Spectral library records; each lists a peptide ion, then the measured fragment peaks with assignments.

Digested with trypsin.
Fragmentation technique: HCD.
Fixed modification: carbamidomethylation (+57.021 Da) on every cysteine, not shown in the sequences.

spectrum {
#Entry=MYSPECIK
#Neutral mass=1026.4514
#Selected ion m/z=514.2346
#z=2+
110.071:100
110.080:7
113.327:5
115.159:5
116.071:6
120.081:61
129.102:39 y1-H2O
130.066:8
130.086:24 y1-NH3
136.076:56 Y immonium
143.119:9
147.113:33 y1
159.093:8
175.120:29
185.093:5
195.088:9
209.262:5
210.027:16
217.825:5
222.095:12
223.155:26
225.099:8
233.165:9
244.167:13
251.151:21
260.199:7 y2
262.670:16
267.117:37 a2
274.187:16
293.116:5
295.114:4 b2
297.626:4
324.131:7
362.185:6
380.196:5
387.272:16
420.226:6 y3
509.233:5
524.331:21
590.323:9
614.259:11
640.786:6
642.254:7
646.327:17 y5
686.363:6
700.250:7
703.413:6
728.339:5
733.355:24 y6
749.382:8
766.389:6
767.376:12
775.421:8
776.417:22
801.397:11
881.407:5
889.505:16
915.462:6
}
Conf.: near certain

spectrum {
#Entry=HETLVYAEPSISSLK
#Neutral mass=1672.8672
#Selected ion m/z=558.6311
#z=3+
157.098:9 PS-CO internal
157.134:31
173.129:40 SI-CO internal
175.120:25
185.093:9 PS internal
185.129:8
187.145:11
197.166:15
201.087:12 AE internal
201.124:17 SI internal
207.114:10 YA-CO internal
210.025:9
224.177:7
233.165:33
235.108:14 YA internal
242.188:9
258.145:7
261.159:14
267.110:23 b2
280.167:6
294.183:7
347.231:9 y3
366.219:46 y7²⁺
368.156:12 b3
370.173:7
371.229:7
387.200:8
398.221:21
434.262:22 y4
454.233:8
463.231:9 b4-H2O
481.241:21 b4
493.218:7
518.297:7
547.342:9 y5
549.315:11
549.805:7
552.315:13 a5
562.301:7 b5-H2O
580.311:83 b5
597.337:47
624.307:15
634.379:30 y6
713.416:7 y7-H2O
715.369:11
716.385:7
721.394:7
725.370:11 b6-H2O
731.432:100 y7
743.373:41 b6
744.404:47
753.358:28
755.350:14
808.424:13
814.410:23 b7
842.462:10 y8-H2O
856.390:43
860.480:12 y8
873.448:65
931.510:15 y9
943.458:7 b8
985.449:7
986.536:27
1003.464:17
}
Conf.: near certain